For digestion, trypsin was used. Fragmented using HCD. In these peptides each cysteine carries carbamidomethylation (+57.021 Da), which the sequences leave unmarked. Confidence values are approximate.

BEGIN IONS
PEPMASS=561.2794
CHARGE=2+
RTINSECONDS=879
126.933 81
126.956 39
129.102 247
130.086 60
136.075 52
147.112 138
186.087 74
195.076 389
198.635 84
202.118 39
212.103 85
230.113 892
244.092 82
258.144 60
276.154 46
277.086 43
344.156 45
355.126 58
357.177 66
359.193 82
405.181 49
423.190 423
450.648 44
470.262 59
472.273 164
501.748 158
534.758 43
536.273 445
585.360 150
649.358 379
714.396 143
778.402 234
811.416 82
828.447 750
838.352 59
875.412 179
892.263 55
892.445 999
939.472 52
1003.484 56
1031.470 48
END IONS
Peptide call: TQNELLM(ox)EK
Confidence: very high
Alternatives: none in contention
PTMs: oxidation on M7 | Formula: C46H80N12O18S | Mass error: +0.7 ppm | Backbone bonds with an ion: 7 of 8 | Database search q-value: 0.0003 | Measured neutral mass: 1120.544 Da
Labelled peaks: 892.445 [y7], 230.113 [b2], 828.447 [y7-CH4SO], 536.273 [y4], 423.190 [y3], 649.358 [y5], 129.102 [y1-H2O], 778.402 [y6], 875.412 [y7-NH3], 472.273 [y4-CH4SO], 501.748 [y8-H2O^2], 585.360 [y5-CH4SO], 147.112 [y1], 212.103 [b2-H2O], 244.092 [internal-NE], 359.193 [y3-CH4SO], 357.177 [internal-NEL], 130.086 [y1-NH3], 258.144 [y2-H2O], 470.262 [internal-NELL], 1003.484 [y8-NH3], 405.181 [y3-H2O], 276.154 [y2], 344.156 [b3], 277.086 [internal-M(ox)E], 202.118 [a2]